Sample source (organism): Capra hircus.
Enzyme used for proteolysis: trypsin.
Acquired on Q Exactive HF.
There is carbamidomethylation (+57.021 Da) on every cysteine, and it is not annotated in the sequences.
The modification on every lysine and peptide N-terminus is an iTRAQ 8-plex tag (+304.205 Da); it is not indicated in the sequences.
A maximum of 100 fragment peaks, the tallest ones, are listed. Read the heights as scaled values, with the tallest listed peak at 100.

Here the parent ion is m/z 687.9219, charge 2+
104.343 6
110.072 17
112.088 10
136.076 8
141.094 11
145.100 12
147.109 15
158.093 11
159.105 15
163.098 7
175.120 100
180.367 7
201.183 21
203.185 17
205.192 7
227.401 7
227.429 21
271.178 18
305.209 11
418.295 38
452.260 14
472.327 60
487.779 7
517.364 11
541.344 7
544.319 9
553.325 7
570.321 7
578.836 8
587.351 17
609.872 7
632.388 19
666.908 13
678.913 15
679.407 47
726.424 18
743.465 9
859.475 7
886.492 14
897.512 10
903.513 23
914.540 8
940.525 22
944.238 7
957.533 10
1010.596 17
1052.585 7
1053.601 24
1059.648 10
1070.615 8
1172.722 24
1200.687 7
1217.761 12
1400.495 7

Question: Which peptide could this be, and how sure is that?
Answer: LVDRDALLR, probability 99%

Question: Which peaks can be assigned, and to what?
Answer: y1 at 175.120; y4 at 472.327; parent-17(2+) at 679.407; b1 at 418.295; b5 at 903.513; y8-17 at 940.525; b3 at 632.388; y2-17 at 271.178; y6-17 at 726.424; y5 at 587.351; parent-18(2+) at 678.913; b5(2+) at 452.260; b5-17 at 886.492; y1-17 at 158.093; tag ion at 305.209; b2 at 517.364; R-17 immonium at 112.088; y8 at 957.533; b7(2+) at 544.319; y6 at 743.465; b7-17 at 1070.615; y5-17 at 570.321; b6(2+) at 487.779

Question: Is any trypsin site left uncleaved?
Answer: No cut occurred after R4, so the count is 1.